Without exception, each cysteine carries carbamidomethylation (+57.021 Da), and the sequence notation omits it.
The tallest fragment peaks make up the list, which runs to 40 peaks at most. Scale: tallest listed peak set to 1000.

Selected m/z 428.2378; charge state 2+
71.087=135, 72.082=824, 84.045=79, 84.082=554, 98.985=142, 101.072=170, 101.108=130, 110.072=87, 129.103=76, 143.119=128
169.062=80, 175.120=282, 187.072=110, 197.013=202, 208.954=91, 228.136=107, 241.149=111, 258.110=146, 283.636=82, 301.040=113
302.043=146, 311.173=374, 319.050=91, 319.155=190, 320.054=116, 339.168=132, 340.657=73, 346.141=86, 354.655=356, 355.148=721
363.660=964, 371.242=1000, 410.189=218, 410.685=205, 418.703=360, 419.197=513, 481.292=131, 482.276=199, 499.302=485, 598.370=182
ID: EGAVQPVR
Certainty: firm, 99%
Other possibilities: n/a
Modifications: none | Elemental formula: C36H62N12O12 | Bond coverage: 5 of 7 | Measured neutral mass: 854.461 Da
Peaks accounted for:
| m/z | ion |
|---|---|
| 371.242 | y3 |
| 72.082 | Imm-V |
| 499.302 | y4 |
| 175.120 | y1 |
| 482.276 | y4-NH3 |
| 598.370 | y5 |
| 101.072 | Imm-Q |
| 258.110 | b3 |
| 339.168 | b4-H2O |
| 481.292 | y4-H2O |
| 187.072 | b2 |
| 228.136 | int. GAV |
| 169.062 | b2-H2O |
| 84.045 | Imm-E-H2O |

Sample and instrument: Proteolysis was carried out with trypsin. The mass spectrometer was Q Exactive.